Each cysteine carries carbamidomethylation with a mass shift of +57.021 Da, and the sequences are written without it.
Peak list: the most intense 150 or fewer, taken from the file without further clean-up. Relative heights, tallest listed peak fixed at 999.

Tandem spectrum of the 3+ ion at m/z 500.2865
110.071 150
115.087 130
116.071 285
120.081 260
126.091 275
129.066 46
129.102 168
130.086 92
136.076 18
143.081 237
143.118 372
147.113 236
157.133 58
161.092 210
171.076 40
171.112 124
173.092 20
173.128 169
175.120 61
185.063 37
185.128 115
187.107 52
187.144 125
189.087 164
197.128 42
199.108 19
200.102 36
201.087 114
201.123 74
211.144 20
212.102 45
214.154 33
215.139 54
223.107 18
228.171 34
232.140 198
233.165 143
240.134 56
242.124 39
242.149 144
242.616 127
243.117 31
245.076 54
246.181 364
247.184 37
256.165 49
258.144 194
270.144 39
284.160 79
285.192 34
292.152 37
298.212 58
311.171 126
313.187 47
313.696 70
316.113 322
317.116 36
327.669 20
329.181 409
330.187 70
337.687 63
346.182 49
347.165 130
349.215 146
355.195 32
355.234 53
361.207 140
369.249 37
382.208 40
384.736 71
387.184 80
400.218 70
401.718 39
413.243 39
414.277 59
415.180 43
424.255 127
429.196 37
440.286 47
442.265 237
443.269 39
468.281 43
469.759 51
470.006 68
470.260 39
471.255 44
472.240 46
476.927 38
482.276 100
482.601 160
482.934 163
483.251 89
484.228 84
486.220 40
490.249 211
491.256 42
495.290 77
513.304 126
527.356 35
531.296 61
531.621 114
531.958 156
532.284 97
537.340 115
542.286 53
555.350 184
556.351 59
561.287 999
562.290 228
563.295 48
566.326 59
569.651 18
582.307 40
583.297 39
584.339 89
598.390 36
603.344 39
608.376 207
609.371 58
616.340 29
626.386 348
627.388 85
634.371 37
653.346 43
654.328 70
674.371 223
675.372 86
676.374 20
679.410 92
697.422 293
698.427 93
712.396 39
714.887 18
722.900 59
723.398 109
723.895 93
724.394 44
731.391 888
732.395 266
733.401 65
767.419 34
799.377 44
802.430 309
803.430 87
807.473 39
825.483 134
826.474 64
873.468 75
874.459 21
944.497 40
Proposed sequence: SK(ac)AILAAAGIAEDVK
Probability correct: 0.70
Close rivals: (ac)-SKAILAAAGIAEDVK (confidence 0.15)
The site of the modification is ambiguous.
Fragment matches, taking the likeliest candidate: 147.113 -> y1; 246.181 -> y2; 361.207 -> y3; 490.249 -> y4; 561.287 -> y5; 674.371 -> y6; 337.687 -> y6++; 731.391 -> y7; 802.430 -> y8; 401.718 -> y8++; 873.468 -> y9; 944.497 -> y10; 258.144 -> b2; 329.181 -> b3; 442.265 -> b4; 555.350 -> b5; 626.386 -> b6; 313.696 -> b6++; 697.422 -> b7; 349.215 -> b7++; 384.736 -> b8++; 825.483 -> b9; 413.243 -> b9++; 129.102 -> y1-H2O; 130.086 -> y1-NH3; 228.171 -> y2-H2O; 472.240 -> y4-H2O; 240.134 -> b2-H2O; 311.171 -> b3-H2O; 424.255 -> b4-H2O; 537.340 -> b5-H2O; 608.376 -> b6-H2O; 679.410 -> b7-H2O; 807.473 -> b9-H2O; 527.356 -> a5; 598.390 -> a6; 115.087 -> internal-AA-CO; 129.066 -> internal-AG; 143.081 -> internal-AA; 157.133 -> internal-AI-CO; 171.112 -> internal-GI; 173.092 -> internal-AE-CO; 185.128 -> internal-AI; 200.102 -> internal-AAG; 201.087 -> internal-AE; 214.154 -> internal-K(ac)A-CO; 242.149 -> internal-K(ac)A; 245.076 -> internal-ED; 256.165 -> internal-LAA; 298.212 -> internal-AIL; 313.187 -> internal-AAGI; 316.113 -> internal-AED; 355.234 -> internal-K(ac)AI; 369.249 -> internal-AILA; 415.180 -> internal-AEDV; 429.196 -> internal-IAED; 126.091 -> Imm-K(ac)-NH3; 143.118 -> Imm-K(ac); 247.184 -> y2 isotope; 317.116 -> internal-AED isotope; 330.187 -> b3 isotope; 443.269 -> b4 isotope; 491.256 -> y4 isotope; 556.351 -> b5 isotope; 562.290 -> y5 isotope; 563.295 -> y5 2nd isotope; 627.388 -> b6 isotope; 675.372 -> y6 isotope; 676.374 -> y6 2nd isotope; 698.427 -> b7 isotope; 732.395 -> y7 isotope; 733.401 -> y7 2nd isotope; 803.430 -> y8 isotope

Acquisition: Conditions of this sample: method: data-dependent acquisition. The digest was prepared with trypsin. For these spectra the fragmentation method was HCD.